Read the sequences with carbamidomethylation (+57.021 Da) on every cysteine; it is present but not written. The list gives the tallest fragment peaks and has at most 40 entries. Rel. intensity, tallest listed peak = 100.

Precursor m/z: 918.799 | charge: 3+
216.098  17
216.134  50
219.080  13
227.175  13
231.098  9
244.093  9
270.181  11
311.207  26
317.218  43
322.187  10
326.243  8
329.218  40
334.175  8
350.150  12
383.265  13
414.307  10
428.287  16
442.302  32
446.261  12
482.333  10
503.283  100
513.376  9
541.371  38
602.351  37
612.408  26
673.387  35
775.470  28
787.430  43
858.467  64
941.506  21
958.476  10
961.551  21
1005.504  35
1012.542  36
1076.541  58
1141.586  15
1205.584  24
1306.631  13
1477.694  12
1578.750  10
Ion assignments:
- 216.10: internal SQ
- 216.13: b2+
- 219.08: internal AM(+15.99)
- 227.18: internal II
- 231.10: internal TE
- 244.09: internal GEG
- 311.21: b3-H2O+
- 317.22: y3+
- 326.24: internal IIV
- 329.22: b3+
- 334.18: internal VAY
- 350.15: internal YW
- 414.31: a4+
- 442.30: b4+
- 446.26: y4+
- 503.28: y5+
- 513.38: a5+
- 541.37: b5+
- 602.35: y6+
- 612.41: b6+
- 673.39: y7+
- 775.47: b7+
- 787.43: y8+
- 858.47: y9+
- 941.51: y10-CH4SO+
- 961.55: b8+
- 1005.50: y10+
- 1012.54: y11-CH4SO+
- 1076.54: y11+
- 1141.59: y12-CH4SO+
- 1205.58: y12+
- 1306.63: y13+
- 1477.69: y15+
- 1578.75: y16+
Match: SKIIVAYWSQTGNTEAM(+15.99)ANAVGEGIK [99%]
Modified residues: oxidation on M17; Formula: C120H192N32O40S; Share of listed intensity explained: 93%; Bonds covered: 20 of 25; Observed mass: 2753.375 Da; Order not shown by the fragments: S1-K2, S9-Q10, G12-N13, G24-K26

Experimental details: This one is from Roseburia intestinalis L1-82. The sample: strain: L1-82; genome: PRJNA30005; medium: YCFA with 0.5% glucose; time: mid-exponential phase. The protease here was trypsin. How were the spectra acquired? On Q Exactive, using HCD.